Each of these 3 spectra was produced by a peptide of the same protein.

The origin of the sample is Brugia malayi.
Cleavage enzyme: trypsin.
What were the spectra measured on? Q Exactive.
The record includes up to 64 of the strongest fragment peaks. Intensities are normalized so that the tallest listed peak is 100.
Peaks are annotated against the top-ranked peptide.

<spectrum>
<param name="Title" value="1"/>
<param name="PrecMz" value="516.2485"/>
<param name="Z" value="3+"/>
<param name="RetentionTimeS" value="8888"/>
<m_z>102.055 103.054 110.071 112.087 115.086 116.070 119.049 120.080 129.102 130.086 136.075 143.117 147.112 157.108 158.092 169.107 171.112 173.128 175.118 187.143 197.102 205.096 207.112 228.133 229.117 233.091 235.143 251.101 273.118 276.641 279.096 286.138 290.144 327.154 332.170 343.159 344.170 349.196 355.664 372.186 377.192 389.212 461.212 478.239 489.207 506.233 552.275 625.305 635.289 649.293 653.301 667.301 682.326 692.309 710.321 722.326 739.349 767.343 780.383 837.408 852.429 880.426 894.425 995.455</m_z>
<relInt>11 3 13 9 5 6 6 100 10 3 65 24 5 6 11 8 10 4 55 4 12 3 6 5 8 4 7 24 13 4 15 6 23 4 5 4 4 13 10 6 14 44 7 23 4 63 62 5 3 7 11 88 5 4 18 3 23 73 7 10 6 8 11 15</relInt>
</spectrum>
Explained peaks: 175.118 y1; 290.144 y2; 389.212 y3; 552.275 y4; 276.641 y4++; 667.301 y5; 780.383 y6; 837.408 y7; 894.425 y8; 377.192 b3; 506.233 b4; 653.301 b5; 327.154 b5++; 710.321 b6; 355.664 b6++; 767.343 b7; 880.426 b8; 995.455 b9; 157.108 y1-H2O; 158.092 y1-NH3; 273.118 y2-NH3; 372.186 y3-NH3; 649.293 y5-H2O; 197.102 b2-NH3; 489.207 b4-NH3; 635.289 b5-H2O; 692.309 b6-H2O; 349.196 a3; 478.239 a4; 625.305 a5; 682.326 a6; 739.349 a7; 852.429 a8; 143.117 int GL-CO; 171.112 int GL; 205.096 int FG; 228.133 int GGL; 229.117 int LD; 251.101 int DY-CO; 279.096 int DY; 286.138 int GLD; 343.159 int GGLD; 102.055 Imm-E; 112.087 Imm-R-NH3; 120.080 Imm-F; 136.075 Imm-Y
Interpretation: RGYEFGGLDYVDR
Match probability: 99%
Runners-up: none

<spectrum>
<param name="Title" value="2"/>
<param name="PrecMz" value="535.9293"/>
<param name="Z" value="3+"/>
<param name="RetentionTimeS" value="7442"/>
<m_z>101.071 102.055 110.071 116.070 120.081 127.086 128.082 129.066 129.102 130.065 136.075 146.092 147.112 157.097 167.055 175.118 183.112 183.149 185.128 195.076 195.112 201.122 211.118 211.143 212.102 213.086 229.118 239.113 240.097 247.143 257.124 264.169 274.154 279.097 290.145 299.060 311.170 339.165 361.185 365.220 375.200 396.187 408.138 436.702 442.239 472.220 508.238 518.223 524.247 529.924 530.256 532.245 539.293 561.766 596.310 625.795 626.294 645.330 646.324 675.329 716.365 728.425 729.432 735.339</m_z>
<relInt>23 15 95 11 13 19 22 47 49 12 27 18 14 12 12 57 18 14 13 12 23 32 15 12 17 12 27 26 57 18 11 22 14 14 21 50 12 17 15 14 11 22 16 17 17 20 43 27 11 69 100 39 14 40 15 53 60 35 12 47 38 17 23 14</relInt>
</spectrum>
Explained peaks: 175.118 y1; 290.145 y2; 532.245 y5; 645.330 y6; 716.365 y7; 561.766 y11++; 625.795 y13++; 675.329 y14++; 257.124 b2; 239.113 b2-H2O; 240.097 b2-NH3; 339.165 b3-NH3; 396.187 b4-NH3; 524.247 b6-NH3; 735.339 b8-H2O; 436.702 b9-H2O++; 472.220 b10-H2O++; 101.071 a1; 529.924 precursor-H2O+++; 530.256 precursor-NH3+++; 129.066 int GA; 129.102 int VG-CO; 157.097 int VG; 185.128 int AL; 213.086 int PD; 110.071 Imm-H; 626.294 y13++ 13C
Interpretation: QQVGAGPDHALGANDR
Match probability: 99%
Runners-up: none

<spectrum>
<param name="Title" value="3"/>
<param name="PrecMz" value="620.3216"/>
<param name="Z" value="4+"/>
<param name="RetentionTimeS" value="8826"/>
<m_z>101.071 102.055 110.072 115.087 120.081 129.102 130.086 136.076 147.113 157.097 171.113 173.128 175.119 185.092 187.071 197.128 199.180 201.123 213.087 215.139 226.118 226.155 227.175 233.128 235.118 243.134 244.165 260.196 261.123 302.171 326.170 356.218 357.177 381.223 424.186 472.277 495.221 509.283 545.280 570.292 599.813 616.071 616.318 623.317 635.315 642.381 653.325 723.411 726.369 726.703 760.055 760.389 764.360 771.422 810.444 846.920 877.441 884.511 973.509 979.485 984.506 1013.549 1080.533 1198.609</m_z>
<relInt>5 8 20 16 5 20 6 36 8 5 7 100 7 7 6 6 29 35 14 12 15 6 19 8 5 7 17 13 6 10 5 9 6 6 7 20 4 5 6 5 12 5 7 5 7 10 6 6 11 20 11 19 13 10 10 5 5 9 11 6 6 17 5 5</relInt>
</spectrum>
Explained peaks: 147.113 y1; 244.165 y2; 381.223 y3; 509.283 y4; 723.411 y6; 810.444 y7; 973.509 y8; 1198.609 y10; 599.813 y10++; 846.920 y14++; 726.369 y19+++; 760.055 y20+++; 570.292 y20++++; 201.123 b2; 302.171 b3; 129.102 y1-H2O; 130.086 y1-NH3; 226.155 y2-H2O; 1080.533 y19-NH3++; 173.128 a2; 157.097 int PS-CO; 185.092 int PS; 197.128 int IT-H2O; 215.139 int IT; 226.118 int PQ; 233.128 int PY-CO; 235.118 int HP; 261.123 int PY; 357.177 int TPSA; 424.186 int PYY; 495.221 int PYYA; 101.071 Imm-Q; 110.072 Imm-H; 136.076 Imm-Y; 726.703 y19+++ 13C; 760.389 y20+++ 13C
Interpretation: SITPSATKPYYAPQYSTLQHPK
Match probability: 99%
Runners-up: none

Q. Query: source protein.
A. BMA-PQN-22 (Bma-pqn-22, A0A4E9ETY6).

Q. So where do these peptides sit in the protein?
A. QQVGAGPDHALGANDR (25-40), SITPSATKPYYAPQYSTLQHPK (98-119), RGYEFGGLDYVDR (129-141).

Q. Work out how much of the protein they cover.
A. Together they cover 51 out of 778 residues (7%).